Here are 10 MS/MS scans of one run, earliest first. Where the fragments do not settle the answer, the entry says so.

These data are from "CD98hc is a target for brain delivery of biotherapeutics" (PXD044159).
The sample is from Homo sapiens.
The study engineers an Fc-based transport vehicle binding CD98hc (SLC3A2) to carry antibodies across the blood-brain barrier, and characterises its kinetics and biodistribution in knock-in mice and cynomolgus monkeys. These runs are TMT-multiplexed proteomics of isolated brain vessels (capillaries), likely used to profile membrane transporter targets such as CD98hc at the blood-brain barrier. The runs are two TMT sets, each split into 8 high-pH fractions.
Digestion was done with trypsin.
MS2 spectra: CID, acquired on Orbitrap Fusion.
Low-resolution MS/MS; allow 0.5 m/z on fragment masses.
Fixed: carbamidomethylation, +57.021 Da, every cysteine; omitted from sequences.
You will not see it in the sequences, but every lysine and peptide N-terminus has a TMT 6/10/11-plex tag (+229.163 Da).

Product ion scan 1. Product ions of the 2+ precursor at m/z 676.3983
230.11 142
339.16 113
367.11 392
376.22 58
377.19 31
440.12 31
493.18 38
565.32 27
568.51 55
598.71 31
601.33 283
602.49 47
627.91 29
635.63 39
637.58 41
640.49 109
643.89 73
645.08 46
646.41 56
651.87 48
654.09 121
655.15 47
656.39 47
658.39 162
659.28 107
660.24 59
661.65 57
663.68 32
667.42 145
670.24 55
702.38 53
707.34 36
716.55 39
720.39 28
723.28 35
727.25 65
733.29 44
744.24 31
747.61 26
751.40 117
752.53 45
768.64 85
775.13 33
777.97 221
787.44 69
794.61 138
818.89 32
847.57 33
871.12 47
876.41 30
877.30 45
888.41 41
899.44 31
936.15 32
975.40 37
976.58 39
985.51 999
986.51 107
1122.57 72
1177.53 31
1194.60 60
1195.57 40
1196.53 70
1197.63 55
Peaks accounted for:
376.22 → y1
601.33 → y3
787.44 → y4
888.41 → y5
985.51 → y6
367.11 → b1
565.32 → b3
751.40 → b4
976.58 → b6
733.29 → b4-H2O
339.16 → a1
667.42 → p-H2O^2
602.49 → y3 13C
752.53 → b4 13C
986.51 → y6 13C
Candidate: HPTWPQK
Probability correct: 0.90
Monoisotopic mass: 1350.7814 Da | Mass error: +0.5 ppm | Taxon: Homo sapiens | Observed mass: 1350.782 Da

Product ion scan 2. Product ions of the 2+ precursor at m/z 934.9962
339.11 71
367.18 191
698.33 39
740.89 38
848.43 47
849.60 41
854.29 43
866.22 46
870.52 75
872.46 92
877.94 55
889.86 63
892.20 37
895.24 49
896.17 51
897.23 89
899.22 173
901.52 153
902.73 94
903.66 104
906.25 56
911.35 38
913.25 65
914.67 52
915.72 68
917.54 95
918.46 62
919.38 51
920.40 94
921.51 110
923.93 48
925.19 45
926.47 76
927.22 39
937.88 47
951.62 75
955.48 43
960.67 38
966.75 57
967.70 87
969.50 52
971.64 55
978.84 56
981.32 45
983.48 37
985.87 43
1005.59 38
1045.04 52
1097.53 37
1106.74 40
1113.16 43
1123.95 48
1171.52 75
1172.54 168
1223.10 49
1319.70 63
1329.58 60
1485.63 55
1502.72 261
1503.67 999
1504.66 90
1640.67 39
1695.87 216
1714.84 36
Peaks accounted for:
872.46 → y7
1171.52 → y10
1502.72 → y13
367.18 → b1
698.33 → b4
854.29 → y7-H2O
955.48 → y8-H2O
1485.63 → y13-NH3
339.11 → a1
969.50 → a7
1097.53 → a8
Candidate: HPSFPTTQQLNVDR
Probability correct: 0.90
Monoisotopic mass: 1867.9743 Da | Mass error: +1.9 ppm | Taxon: Homo sapiens | Observed mass: 1867.978 Da

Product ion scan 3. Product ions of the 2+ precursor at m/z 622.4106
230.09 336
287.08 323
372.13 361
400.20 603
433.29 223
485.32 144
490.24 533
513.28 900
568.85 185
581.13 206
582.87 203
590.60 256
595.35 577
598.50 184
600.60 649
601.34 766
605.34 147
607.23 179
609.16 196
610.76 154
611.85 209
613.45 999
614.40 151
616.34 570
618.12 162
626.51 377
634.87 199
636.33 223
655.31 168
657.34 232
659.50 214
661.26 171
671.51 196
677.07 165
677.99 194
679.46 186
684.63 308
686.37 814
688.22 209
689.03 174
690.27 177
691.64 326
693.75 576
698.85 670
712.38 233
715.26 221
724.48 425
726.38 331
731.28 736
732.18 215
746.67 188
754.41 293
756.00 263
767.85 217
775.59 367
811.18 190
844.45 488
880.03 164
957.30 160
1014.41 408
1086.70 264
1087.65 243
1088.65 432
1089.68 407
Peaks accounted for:
433.29 → y2
490.24 → y3
731.28 → y5
844.45 → y6
287.08 → b1
400.20 → b2
513.28 → b3
626.51 → b4
754.41 → b5
372.13 → a2
485.32 → a3
613.45 → p-H2O^2
732.18 → y5 13C
Candidate: GIIIQGGK
Probability correct: 0.99
Monoisotopic mass: 1242.8066 Da | Mass error: +0.1 ppm | Taxon: Homo sapiens | Observed mass: 1242.807 Da

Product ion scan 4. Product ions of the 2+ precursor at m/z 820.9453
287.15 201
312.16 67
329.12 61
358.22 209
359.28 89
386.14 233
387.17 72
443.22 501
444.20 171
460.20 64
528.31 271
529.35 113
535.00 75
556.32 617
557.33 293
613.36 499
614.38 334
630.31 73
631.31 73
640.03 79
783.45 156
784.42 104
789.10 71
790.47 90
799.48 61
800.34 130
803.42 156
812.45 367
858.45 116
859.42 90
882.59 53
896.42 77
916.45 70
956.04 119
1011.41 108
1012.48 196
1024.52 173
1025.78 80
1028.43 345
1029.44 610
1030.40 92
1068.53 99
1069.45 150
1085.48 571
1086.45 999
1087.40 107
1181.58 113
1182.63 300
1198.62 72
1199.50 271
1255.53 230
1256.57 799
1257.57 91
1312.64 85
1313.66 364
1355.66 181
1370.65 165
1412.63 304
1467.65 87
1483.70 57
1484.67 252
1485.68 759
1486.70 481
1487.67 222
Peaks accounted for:
329.12 → y3
460.20 → y4
630.31 → y6
858.45 → y8
1028.43 → y10
1085.48 → y11
1198.62 → y12
1255.53 → y13
287.15 → b1
386.14 → b2
443.22 → b3
556.32 → b4
613.36 → b5
783.45 → b7
1068.53 → b10
1181.58 → b11
1312.64 → b12
312.16 → y3-NH3
358.22 → a2
528.31 → a4
1011.41 → b9 or y10-NH3
387.17 → b2 13C
444.20 → b3 13C
557.33 → b4 13C
Candidate: GVGLGP(ox)GPMGLMGPR
Probability correct: 0.70
Alternatives: GVGLGPGPM(ox)GLMGPR, probability 0.30
The site of the modification is ambiguous.
Taxon: Homo sapiens | Observed mass: 1639.876 Da

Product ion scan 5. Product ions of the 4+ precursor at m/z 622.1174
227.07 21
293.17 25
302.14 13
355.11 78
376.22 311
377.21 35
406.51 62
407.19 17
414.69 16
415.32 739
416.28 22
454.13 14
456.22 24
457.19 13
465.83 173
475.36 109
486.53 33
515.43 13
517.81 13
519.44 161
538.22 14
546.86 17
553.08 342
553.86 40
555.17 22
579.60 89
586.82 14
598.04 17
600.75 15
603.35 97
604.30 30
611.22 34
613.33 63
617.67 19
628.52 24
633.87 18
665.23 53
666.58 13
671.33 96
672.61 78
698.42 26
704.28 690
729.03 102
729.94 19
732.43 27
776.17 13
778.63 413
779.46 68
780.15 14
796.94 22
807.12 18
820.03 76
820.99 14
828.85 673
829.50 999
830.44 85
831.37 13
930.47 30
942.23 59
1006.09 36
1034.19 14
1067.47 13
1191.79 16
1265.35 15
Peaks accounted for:
376.22 → y1
475.36 → y2
603.35 → y3
732.43 → y4
829.50 → y5
415.32 → y5^2
930.47 → y6
465.83 → y6^2
665.23 → y10^2
579.60 → b6^2
672.61 → b8^2
729.03 → b9^2
778.63 → b10^2
828.85 → b11^2
942.23 → b13^2
1006.09 → b14^2
820.03 → b11-H2O^2
377.21 → y1 13C
604.30 → y3 13C
830.44 → y5 13C
Candidate: WKPVGMADLVTPEQVK
Probability correct: 0.99
Monoisotopic mass: 2484.4383 Da | Mass error: +0.9 ppm | Taxon: Homo sapiens | Observed mass: 2484.440 Da

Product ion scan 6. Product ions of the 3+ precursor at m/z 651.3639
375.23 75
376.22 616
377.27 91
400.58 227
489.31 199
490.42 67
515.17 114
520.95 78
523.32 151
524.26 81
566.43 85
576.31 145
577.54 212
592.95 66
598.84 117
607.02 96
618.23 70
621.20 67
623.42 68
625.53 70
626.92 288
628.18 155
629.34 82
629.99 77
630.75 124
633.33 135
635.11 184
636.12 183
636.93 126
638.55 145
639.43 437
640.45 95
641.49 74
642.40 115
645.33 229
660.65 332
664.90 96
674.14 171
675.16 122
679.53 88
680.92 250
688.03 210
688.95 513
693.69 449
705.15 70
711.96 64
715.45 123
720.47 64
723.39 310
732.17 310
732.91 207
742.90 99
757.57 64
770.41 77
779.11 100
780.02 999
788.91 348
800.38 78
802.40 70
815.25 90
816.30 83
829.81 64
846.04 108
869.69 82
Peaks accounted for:
376.22 → y1
489.31 → y2
576.31 → y3
618.23 → b3
802.40 → b5
639.43 → b9^2
688.95 → b10^2
732.17 → b11^2
788.91 → b12^2
723.39 → b11-H2O^2
780.02 → b12-H2O^2
377.27 → y1 13C
490.42 → y2 13C
Candidate: MCPAIFAQEVSLK
Probability correct: 0.99
Monoisotopic mass: 1951.0677 Da | Mass error: +1.1 ppm | Taxon: Homo sapiens | Observed mass: 1951.070 Da

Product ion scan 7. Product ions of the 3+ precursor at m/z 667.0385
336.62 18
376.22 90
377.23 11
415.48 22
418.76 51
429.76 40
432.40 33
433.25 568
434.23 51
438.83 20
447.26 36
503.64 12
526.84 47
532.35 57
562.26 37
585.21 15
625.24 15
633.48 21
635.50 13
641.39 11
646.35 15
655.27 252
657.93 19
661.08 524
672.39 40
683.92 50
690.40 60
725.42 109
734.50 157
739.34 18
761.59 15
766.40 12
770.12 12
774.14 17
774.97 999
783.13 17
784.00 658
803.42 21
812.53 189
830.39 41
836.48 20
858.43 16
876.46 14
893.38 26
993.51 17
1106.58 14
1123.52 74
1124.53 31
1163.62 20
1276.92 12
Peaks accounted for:
376.22 → y1
433.25 → y2
532.35 → y3
633.48 → y4
690.40 → y5
438.83 → y6^2
526.84 → b7^2
1123.52 → b8
562.26 → b8^2
655.27 → b9^2
683.92 → b10^2
734.50 → b11^2
784.00 → b12^2
812.53 → b13^2
672.39 → y5-H2O
725.42 → b11-H2O^2
774.97 → b12-H2O^2
803.42 → b13-H2O^2
661.08 → p-H2O^3
377.23 → y1 13C
434.23 → y2 13C
1124.53 → b8 13C
Candidate: LEVFYNGAWGTVGK
Probability correct: 0.99
Monoisotopic mass: 1998.0980 Da | Mass error: -2.2 ppm | Taxon: Homo sapiens | Observed mass: 1998.094 Da

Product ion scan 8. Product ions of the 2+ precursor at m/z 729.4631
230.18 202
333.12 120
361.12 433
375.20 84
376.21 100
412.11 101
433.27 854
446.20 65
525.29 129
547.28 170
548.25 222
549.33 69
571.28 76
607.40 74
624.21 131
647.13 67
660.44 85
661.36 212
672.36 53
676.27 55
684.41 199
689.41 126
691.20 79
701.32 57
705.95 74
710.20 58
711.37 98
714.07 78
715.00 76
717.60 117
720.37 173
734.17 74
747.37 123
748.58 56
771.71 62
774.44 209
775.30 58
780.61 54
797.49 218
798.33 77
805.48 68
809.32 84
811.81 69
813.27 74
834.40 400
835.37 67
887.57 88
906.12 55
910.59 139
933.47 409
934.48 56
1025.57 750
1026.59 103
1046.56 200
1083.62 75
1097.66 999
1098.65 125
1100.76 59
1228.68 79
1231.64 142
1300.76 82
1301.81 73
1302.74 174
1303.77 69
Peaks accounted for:
376.21 → y1
433.27 → y2
548.25 → y3
661.36 → y4
774.44 → y5
887.57 → y6
1097.66 → y8
361.12 → b1
571.28 → b3
684.41 → b4
797.49 → b5
910.59 → b6
1025.57 → b7
333.12 → a1
720.37 → p-H2O^2
775.30 → y5 13C
798.33 → b5 13C
1026.59 → b7 13C
1098.65 → y8 13C
Candidate: MPLLLIDGK
Probability correct: 0.99
Monoisotopic mass: 1456.9093 Da | Mass error: +1.6 ppm | Taxon: Homo sapiens | Observed mass: 1456.912 Da

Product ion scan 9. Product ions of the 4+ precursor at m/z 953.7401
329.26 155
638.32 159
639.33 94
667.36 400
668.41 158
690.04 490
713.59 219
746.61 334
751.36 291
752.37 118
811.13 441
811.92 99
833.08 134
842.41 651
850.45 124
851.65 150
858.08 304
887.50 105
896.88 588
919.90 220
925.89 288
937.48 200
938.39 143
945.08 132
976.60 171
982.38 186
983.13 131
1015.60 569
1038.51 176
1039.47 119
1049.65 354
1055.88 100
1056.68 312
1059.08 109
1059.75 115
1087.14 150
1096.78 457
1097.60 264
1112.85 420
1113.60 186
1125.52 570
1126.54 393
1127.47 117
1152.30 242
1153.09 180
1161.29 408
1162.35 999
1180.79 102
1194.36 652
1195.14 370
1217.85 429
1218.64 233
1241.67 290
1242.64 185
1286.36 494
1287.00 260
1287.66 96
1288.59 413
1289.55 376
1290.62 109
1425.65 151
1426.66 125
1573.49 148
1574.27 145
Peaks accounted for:
638.32 → y6
751.36 → y7
850.45 → y8
937.48 → y9
1038.51 → y10
1125.52 → y11
1288.59 → y12
1425.65 → y13
713.59 → y13^2
1096.78 → y19^2
1161.29 → y20^2
1217.85 → y21^2
1286.36 → y22^2
858.08 → y22^3
1573.49 → y28^2
329.26 → b1
667.36 → b4
1241.67 → b10
690.04 → b11^2
746.61 → b12^2
811.13 → b13^2
1055.88 → b17^2
1112.85 → b18^2
1194.36 → b19^2
842.41 → b20^3
1059.08 → b26^3
668.41 → b4 13C
752.37 → y7 13C
938.39 → y9 13C
1039.47 → y10 13C
1126.54 → y11 13C
1242.64 → b10 13C
1289.55 → y12 13C
1426.66 → y13 13C
Candidate: VPQIPFGSSVHIEPYTELYHYSTSVITSSSTR
Probability correct: 0.99
Monoisotopic mass: 3810.9308 Da | Mass error: +0.1 ppm | Taxon: Homo sapiens | Observed mass: 3810.931 Da

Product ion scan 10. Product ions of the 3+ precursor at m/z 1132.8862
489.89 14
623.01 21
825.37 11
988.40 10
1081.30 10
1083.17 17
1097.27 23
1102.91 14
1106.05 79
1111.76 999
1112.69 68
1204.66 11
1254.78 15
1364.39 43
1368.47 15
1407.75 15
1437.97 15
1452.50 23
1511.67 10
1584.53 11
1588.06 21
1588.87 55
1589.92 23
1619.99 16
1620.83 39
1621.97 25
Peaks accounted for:
825.37 → b5
988.40 → b6
623.01 → b9^2
1364.39 → b21^2
Candidate: GTCNYYANAYSFWLATIERSEM(ox)FK
Probability correct: 0.90
Monoisotopic mass: 3395.6361 Da | Mass error: +0.2 ppm | Taxon: Homo sapiens | Observed mass: 3395.637 Da